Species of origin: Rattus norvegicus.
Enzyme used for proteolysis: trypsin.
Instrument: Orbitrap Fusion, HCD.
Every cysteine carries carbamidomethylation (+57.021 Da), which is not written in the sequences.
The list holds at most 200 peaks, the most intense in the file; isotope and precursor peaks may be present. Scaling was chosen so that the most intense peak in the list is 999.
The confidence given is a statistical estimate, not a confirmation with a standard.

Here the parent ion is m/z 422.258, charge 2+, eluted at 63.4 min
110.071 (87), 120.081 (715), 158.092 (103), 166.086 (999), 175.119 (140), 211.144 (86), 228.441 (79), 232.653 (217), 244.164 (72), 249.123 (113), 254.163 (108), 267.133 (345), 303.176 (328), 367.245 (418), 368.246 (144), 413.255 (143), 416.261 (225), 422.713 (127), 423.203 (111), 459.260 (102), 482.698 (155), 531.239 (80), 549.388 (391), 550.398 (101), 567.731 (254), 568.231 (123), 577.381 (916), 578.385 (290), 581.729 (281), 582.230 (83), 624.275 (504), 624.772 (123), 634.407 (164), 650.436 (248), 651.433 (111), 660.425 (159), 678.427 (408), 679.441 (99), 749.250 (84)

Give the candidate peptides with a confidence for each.
RPLPLTF [0.98]

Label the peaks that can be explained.
120.081 = imm(F); 166.086 = y1; 211.144 = int(PL); 232.653 = b4 2+; 249.123 = y2-H2O; 254.163 = b2; 267.133 = y2; 367.245 = b3; 368.246 = b3 13C; 413.255 = precursor-H2O 2+; 459.260 = y4-H2O; 549.388 = a5; 577.381 = b5; 578.385 = b5 13C; 650.436 = a6; 660.425 = b6-H2O; 678.427 = b6